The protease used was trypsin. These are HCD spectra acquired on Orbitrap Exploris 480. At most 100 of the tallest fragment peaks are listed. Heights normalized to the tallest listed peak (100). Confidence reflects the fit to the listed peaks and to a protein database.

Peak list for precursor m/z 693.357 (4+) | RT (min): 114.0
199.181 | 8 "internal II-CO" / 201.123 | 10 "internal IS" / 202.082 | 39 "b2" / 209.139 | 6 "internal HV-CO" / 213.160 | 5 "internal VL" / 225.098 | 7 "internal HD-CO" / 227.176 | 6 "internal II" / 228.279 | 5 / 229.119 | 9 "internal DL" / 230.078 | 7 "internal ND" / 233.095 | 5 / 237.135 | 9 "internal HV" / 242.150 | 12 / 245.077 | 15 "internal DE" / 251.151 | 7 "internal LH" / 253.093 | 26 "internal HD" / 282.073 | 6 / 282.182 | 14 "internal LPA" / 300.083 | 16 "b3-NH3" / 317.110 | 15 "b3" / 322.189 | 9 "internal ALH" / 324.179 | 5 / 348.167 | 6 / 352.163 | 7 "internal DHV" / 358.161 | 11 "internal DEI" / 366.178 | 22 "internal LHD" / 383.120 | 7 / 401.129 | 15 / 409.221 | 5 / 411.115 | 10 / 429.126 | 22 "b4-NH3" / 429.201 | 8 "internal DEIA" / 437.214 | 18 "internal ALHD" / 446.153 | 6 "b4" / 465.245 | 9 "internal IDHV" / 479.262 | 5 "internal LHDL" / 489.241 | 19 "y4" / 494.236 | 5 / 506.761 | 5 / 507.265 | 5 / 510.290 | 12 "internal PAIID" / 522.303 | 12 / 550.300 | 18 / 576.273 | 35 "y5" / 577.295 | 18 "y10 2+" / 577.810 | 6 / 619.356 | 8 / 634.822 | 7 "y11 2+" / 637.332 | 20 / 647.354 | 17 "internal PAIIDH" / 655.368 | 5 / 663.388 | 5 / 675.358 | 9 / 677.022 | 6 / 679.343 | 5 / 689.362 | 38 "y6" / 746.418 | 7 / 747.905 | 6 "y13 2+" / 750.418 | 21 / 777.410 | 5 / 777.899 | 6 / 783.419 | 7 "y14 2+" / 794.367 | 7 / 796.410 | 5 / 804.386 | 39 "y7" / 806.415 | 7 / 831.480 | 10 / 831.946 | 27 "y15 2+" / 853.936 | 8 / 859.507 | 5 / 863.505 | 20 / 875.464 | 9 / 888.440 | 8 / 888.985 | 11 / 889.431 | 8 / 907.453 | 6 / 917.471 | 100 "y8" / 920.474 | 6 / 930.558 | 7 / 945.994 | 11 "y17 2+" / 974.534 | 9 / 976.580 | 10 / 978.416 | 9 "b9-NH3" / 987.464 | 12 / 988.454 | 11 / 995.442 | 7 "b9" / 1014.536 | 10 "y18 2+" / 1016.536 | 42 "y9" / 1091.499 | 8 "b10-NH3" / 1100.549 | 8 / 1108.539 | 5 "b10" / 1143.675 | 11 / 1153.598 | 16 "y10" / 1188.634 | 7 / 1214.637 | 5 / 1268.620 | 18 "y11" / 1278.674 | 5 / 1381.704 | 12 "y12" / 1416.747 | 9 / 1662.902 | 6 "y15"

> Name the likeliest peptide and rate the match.
SNDEIALHDLPAIIDHVLDISGQER (confidence 99%)

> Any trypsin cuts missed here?
No.

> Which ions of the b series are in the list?
b2, b3, b4, b9 and b10.

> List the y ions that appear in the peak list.
y4, y5, y6, y7, y8, y9, y10, y11, y12, y13, y14, y15, y17 and y18.

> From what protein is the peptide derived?
Egg-specific protein (693022, Q17219), residues 297 to 321.